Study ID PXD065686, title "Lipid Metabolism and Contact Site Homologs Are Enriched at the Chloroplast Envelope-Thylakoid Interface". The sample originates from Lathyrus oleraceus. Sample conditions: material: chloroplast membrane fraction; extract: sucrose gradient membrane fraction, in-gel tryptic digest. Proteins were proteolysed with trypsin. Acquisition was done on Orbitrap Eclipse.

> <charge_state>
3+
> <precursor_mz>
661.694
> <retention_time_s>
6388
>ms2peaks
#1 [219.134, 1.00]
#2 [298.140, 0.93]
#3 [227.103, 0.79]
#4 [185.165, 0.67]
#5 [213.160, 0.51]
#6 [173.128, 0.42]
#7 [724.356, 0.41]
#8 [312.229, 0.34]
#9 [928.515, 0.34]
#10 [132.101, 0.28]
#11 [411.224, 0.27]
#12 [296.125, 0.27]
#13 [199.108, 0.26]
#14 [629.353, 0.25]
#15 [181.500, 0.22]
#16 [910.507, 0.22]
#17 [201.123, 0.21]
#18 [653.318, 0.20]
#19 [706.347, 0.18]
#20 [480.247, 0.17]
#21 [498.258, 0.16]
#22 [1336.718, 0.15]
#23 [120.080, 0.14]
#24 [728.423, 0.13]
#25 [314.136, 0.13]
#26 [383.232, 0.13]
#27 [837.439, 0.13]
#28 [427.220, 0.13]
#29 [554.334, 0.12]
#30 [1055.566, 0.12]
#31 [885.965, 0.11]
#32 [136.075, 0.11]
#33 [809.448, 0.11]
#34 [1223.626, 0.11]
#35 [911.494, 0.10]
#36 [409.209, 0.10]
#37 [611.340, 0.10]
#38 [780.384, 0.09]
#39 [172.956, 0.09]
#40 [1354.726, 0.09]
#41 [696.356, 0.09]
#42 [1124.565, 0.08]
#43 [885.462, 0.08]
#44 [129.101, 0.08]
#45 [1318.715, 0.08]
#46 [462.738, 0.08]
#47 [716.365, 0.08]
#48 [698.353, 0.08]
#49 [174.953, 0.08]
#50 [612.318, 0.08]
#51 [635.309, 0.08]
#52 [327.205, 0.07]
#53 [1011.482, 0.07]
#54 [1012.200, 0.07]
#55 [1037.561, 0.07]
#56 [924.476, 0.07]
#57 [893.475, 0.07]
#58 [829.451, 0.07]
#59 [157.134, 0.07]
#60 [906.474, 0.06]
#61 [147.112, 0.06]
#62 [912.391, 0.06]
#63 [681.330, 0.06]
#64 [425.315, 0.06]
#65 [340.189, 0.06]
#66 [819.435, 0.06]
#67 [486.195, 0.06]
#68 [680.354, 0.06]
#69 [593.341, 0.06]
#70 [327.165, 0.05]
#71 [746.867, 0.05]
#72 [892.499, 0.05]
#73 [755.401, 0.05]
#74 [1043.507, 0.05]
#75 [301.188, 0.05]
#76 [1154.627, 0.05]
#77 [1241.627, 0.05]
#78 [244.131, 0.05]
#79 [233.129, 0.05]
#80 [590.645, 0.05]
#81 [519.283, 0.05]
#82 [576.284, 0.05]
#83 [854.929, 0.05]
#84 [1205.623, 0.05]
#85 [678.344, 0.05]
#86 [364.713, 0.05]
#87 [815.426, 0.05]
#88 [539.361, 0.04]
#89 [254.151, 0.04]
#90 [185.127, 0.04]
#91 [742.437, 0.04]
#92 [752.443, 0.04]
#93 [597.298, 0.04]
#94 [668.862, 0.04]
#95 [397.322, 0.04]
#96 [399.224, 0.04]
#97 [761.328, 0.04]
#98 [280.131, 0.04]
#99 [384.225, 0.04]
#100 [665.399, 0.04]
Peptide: VIVLNGSSGTPESLPEALSI [0.99]
PTMs: none
Formula: C87H147N21O31
Calculated mass: 1982.0572 Da
Explained intensity: 53%
Cleavages seen: 10 of 19
Order not fixed by the main ion series: V1-I2, G6-T10, P11-E12, P15-L18
Explained peaks: y1 (132.101); a2 (185.165); y2-H2O (201.123); b2 (213.160); y2 (219.134); int PEA-H2O (280.131); int PES-H2O (296.125); int PEA (298.140); b3 (312.229); int PES (314.136); int VLN (327.205); int LPE (340.189); int VLNG (384.225); int LPEA (411.224); b4 (425.315); int PESL (427.220); int PEALS (498.258); b5 (539.361); y6-H2O (611.340); y6 (629.353); int PESLPE (653.318); b7-H2O (665.399); y7 (742.437); b8-H2O (752.443); b9-H2O (809.448); b10-H2O (910.507); b10-NH3 (911.494); b10 (928.515); y10-H2O (1037.561); y10 (1055.566); b12 (1154.627); b13-H2O (1223.626); b13 (1241.627); b14-H2O (1336.718); b14 (1354.726)